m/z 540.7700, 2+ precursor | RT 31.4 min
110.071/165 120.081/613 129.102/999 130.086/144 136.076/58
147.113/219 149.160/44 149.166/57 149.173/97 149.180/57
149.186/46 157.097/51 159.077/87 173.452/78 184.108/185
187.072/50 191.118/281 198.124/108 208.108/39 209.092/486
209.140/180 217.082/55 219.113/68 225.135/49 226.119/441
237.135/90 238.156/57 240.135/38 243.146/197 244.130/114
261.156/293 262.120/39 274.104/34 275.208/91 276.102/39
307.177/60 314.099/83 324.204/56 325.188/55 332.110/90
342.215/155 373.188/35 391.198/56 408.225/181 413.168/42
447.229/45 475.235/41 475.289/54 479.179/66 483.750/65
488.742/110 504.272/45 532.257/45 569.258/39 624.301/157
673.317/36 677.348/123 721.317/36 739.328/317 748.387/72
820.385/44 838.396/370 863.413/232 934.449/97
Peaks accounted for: 147.113 y(1) +K; 261.156 y(2) +N; 408.225 y(3) +F; 624.301 y(5) +SE; 739.328 y(6) +D; 838.396 y(7) +V; 483.750 y(8)²⁺ +K; 243.146 b(2) +NK; 342.215 b(3) +V; 673.317 b(6) +DSE; 820.385 b(7) +F; 129.102 y(1)-H2O; 130.086 y(1)-NH3; 244.130 y(2)-NH3; 391.198 y(3)-NH3; 721.317 y(6)-H2O; 475.235 y(8)-NH3²⁺; 225.135 b(2)-H2O; 226.119 b(2)-NH3; 324.204 b(3)-H2O; 325.188 b(3)-NH3; 532.257 precursor-NH3²⁺; 217.082 int. SE; 262.120 int. FN; 314.099 int. DSE-H2O; 332.110 int. DSE; 479.179 int. DSEF; 120.081 F immonium
Peptide: NKVDSEFNK
Reliability: 0.99
Modified residues: none
Elemental formula: C46H73N13O17
Calculated mass: 1079.5247 Da
Precursor mass error: +0.7 ppm
Explained intensity: 59%
Source protein: Urocanate reductase (HMPREF0397_1462, D5RE27)
Protein positions: 479-487
Organism: Fusobacterium nucleatum

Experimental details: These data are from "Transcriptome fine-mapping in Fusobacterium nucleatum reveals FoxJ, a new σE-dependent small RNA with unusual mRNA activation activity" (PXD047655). Biological source: Fusobacterium nucleatum subsp. nucleatum ATCC 23726. Sample details: strain: ATCC 23726; material: cells; genome: NZ_CP028109.1. Proteins were subjected to digestion with trypsin. Mass spectrometer Orbitrap Fusion, fragmentation HCD.